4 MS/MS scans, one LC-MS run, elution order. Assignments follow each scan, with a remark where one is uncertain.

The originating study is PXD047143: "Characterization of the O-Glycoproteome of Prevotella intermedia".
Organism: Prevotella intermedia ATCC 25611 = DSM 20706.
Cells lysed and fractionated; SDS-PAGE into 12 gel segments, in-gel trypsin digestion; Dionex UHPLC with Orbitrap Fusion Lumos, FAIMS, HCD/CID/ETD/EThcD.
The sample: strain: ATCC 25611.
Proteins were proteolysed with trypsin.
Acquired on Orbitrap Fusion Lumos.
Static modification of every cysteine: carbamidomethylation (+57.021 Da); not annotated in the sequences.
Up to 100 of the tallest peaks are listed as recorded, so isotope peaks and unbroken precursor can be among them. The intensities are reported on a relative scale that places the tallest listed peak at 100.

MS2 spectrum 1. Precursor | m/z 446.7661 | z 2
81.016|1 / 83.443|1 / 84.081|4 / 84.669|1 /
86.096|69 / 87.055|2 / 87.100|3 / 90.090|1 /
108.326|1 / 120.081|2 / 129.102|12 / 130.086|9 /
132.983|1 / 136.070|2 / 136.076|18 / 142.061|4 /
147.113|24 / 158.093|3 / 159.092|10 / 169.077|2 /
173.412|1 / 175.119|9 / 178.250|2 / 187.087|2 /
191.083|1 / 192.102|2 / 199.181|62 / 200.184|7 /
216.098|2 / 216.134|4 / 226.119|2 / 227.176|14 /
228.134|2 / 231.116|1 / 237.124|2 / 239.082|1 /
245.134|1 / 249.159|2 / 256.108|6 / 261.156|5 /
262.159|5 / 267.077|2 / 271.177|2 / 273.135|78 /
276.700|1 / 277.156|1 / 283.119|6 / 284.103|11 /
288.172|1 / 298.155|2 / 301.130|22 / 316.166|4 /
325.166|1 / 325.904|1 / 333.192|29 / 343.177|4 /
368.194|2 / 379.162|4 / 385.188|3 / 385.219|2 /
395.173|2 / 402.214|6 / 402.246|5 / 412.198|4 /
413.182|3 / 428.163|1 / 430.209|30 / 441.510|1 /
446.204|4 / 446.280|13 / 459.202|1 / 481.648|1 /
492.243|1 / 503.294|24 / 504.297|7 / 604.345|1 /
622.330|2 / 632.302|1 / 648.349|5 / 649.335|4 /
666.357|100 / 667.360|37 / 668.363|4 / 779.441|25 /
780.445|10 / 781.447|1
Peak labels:
175.119 y1 +R
402.246 y3 +NL
503.294 y4 +T
666.357 y5 +Y
779.441 y6 +L
227.176 b2 +LL
158.093 y1-17
271.177 y2-17
385.219 y3-17
648.349 y5-18
649.335 y5-17
325.166 y5-17^2+
199.181 a2
216.098 int TN
228.134 int NL
249.159 int LY-28
277.156 int LY
379.162 int YTN
492.243 int LYTN
86.096 imm(L/I)
87.055 imm(N)
136.076 imm(Y)
87.100 imm(L/I) iso1
200.184 a2 iso1
504.297 y4 iso1
667.360 y5 iso1
668.363 y5 iso2
780.445 y6 iso1
781.447 y6 iso2
Hits:
1. LLYTNLR 0.99
Mods: none
Molecular formula: C41H69N11O11
Precursor neutral mass: 891.518 Da

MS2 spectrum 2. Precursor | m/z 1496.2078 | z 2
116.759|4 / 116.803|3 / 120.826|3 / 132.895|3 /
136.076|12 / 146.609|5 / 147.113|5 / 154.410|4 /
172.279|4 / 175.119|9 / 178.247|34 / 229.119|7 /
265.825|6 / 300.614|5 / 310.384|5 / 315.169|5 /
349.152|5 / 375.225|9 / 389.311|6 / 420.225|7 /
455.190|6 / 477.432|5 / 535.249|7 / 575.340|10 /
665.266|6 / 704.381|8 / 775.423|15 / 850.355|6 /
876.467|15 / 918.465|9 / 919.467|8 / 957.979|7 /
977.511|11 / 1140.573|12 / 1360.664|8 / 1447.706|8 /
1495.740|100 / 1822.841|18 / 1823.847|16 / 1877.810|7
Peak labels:
147.113 y1 +K
375.225 y3 +VE
575.340 y5 +SI
704.381 y6 +E
775.423 y7 +A
876.467 y8 +T
977.511 y9 +T
1140.573 y10 +Y
1360.664 y12 +GY
1447.706 y13 +S
1822.841 y17
229.119 int VE
349.152 int YGQ
136.076 imm(Y)
1823.847 y17 iso1
Hits:
1. LSYGQVGGYMIGGFNSGYYTTAESIVEK 0.90
Mods: none
Molecular formula: C135H199N31O44S
Precursor neutral mass: 2990.401 Da

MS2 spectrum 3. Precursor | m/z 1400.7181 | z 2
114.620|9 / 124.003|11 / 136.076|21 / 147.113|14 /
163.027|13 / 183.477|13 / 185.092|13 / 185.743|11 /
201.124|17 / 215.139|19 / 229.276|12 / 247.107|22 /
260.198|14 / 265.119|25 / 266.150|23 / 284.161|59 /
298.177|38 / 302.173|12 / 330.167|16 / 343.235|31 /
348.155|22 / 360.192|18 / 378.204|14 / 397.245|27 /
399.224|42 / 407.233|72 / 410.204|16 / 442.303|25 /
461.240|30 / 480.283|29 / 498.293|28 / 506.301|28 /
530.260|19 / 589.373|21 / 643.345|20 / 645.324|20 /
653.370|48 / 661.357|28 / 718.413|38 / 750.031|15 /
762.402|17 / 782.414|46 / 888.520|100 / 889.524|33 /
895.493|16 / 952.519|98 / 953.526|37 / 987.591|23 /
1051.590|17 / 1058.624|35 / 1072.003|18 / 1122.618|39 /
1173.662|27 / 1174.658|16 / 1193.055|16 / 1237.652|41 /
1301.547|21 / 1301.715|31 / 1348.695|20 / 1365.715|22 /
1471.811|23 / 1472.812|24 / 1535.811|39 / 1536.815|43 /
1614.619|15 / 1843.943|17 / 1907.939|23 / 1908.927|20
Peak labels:
147.113 y1 +K
260.198 y2 +L
407.233 y3 +M[+15.9949]
506.301 y4 +V
653.370 y5 +F
782.414 y6 +E
895.493 y7 +L
952.519 y8 +G
1051.590 y9 +V
1122.618 y10 +A
1237.652 y11 +D
1365.715 y12 +Q
1535.811 y14 +GL
1907.939 y17 +DEQ
201.124 b2 +VT
302.173 b3 +T
343.235 y3-64
442.303 y4-64
589.373 y5-64
718.413 y6-64
888.520 y8-64
987.591 y9-64
1058.624 y10-64
1301.715 y12-64
1348.695 y12-17
1471.811 y14-64
1843.943 y17-64
284.161 b3-18
397.245 b4-18
498.293 b5-18
661.357 b6-18
762.402 b7-18
215.139 int TL
247.107 int TY-18
265.119 int TY
330.167 int TID
360.192 int LTY-18
378.204 int LTY
399.224 int VGLE
136.076 imm(Y)
889.524 y8-64 iso1
953.526 y8 iso1
1472.812 y14-64 iso1
1536.815 y14 iso1
1908.927 y17 iso1
Hits:
1. VTTLTYTIDEQGLQDAVGLEFVM[+15.9949]LK 0.99
Mods: oxidation on M23
Molecular formula: C125H202N28O42S
Precursor neutral mass: 2799.422 Da

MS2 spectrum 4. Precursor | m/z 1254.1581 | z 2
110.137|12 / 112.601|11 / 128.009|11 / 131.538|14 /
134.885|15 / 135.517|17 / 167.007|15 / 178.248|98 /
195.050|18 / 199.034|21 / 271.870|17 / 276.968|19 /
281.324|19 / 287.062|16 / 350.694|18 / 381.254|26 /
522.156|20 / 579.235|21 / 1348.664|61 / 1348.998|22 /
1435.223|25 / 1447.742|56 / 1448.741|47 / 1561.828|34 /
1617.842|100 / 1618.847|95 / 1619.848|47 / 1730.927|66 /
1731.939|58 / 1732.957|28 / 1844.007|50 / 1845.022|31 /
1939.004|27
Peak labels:
1348.664 y11
1447.742 y12 +V
1617.842 y14 +GI
1730.927 y15 +I
1844.007 y16 +I
1448.741 y12 iso1
1618.847 y14 iso1
1619.848 y14 iso2
1731.939 y15 iso1
1732.957 y15 iso2
1845.022 y16 iso1
Hits:
1. GFATTWIIGIVCSFFTAVFLTR 0.60
2. another sequence or form 0.40
Precursor neutral mass: 2506.302 Da